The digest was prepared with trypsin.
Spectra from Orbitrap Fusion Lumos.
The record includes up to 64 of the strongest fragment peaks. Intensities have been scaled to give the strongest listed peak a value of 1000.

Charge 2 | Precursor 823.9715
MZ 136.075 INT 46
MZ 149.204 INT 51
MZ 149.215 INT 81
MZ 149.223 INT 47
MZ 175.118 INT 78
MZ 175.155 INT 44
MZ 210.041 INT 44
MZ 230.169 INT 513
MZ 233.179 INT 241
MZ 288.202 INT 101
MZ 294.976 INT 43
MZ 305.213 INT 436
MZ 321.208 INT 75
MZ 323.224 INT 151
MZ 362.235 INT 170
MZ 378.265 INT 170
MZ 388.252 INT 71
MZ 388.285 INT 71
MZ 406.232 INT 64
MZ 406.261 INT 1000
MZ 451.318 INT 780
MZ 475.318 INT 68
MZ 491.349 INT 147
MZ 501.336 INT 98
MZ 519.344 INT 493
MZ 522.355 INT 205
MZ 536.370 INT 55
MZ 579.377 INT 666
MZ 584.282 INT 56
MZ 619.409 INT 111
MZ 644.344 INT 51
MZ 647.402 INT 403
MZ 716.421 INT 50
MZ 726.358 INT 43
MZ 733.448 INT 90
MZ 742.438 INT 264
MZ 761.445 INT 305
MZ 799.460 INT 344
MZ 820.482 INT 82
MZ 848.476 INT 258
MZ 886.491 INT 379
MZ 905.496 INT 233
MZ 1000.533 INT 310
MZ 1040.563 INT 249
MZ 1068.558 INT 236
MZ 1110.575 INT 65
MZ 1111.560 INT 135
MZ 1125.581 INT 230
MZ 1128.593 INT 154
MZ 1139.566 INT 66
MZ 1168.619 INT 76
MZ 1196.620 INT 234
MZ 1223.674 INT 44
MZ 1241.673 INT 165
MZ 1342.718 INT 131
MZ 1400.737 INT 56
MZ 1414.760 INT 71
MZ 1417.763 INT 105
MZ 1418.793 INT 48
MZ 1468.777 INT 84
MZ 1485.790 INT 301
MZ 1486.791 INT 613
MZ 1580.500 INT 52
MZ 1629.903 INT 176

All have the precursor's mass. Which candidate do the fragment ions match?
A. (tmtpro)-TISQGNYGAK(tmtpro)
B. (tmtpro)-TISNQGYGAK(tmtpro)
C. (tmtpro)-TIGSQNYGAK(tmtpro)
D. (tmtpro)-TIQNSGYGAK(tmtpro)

The answer is D. Ion matches (b and y): 12 for A, 14 for B, 12 for C and 18 for D.

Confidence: 99%
Assigned peaks: 136.075 immonium Y; 305.213 intact tag; 378.265 a1; 406.261 b1; 451.318 y1; 491.349 a2; 501.336 b2-H2O; 519.344 b2; 522.355 y2; 579.377 y3; 619.409 a3; 647.402 b3; 733.448 a4; 742.438 y4; 761.445 b4; 799.460 y5; 820.482 a5; 848.476 b5; 886.491 y6; 905.496 b6; 1000.533 y7; 1040.563 a7; 1068.558 b7; 1110.575 y8-H2O; 1111.560 y8-NH3; 1125.581 b8; 1128.593 y8; 1168.619 a9; 1196.620 b9; 1223.674 y9-H2O; 1241.673 y9